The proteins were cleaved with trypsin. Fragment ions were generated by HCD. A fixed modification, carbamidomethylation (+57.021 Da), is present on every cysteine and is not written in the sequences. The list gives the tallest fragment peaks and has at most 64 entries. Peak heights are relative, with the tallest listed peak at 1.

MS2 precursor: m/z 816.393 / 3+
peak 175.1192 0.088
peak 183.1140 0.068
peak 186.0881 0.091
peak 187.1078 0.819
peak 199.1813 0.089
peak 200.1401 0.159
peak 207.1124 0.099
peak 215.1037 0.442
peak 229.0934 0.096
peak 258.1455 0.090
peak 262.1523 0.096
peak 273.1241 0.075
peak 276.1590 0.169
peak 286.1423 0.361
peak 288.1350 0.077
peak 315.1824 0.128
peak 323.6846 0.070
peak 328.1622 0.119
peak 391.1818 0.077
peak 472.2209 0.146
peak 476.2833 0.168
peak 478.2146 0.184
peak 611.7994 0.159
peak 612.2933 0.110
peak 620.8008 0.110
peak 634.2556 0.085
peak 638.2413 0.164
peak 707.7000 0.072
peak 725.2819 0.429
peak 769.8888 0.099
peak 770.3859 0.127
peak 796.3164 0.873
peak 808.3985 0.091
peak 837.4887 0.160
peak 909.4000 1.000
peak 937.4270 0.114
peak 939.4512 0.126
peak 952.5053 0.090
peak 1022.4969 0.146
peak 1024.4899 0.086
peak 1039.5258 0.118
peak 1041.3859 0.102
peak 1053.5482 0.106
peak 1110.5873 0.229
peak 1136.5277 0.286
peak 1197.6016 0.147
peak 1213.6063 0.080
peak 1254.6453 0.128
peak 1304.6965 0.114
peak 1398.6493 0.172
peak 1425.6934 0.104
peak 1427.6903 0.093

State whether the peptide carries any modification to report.
No modification to report.

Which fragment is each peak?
{"276.1590": "y2 +EK", "391.1818": "y3 +D", "478.2146": "y4 +S", "638.2413": "y5 +C", "725.2819": "y6 +S", "796.3164": "y7 +A", "909.4000": "y8 +I", "1022.4969": "y9 +I", "1136.5277": "y10 +N", "215.1037": "b2 +DV", "286.1423": "b3 +A", "472.2209": "b4 +W", "1039.5258": "b9", "620.8008": "b11++ +NS", "1425.6934": "b13 +AN", "769.8888": "b14++ +I", "611.7994": "b11-H2O++", "612.2933": "b11-NH3++", "187.1078": "a2", "258.1455": "a3", "186.0881": "internal AN", "315.1824": "internal WK", "770.3859": "b14++ isotope"}

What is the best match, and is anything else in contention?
{"DVAWKPNLDNSANIIASCSDEK": "very high, 99%"}

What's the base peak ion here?
m/z 909.4000 is y8: the last 8 residues (IASCSDEK), charge 1+.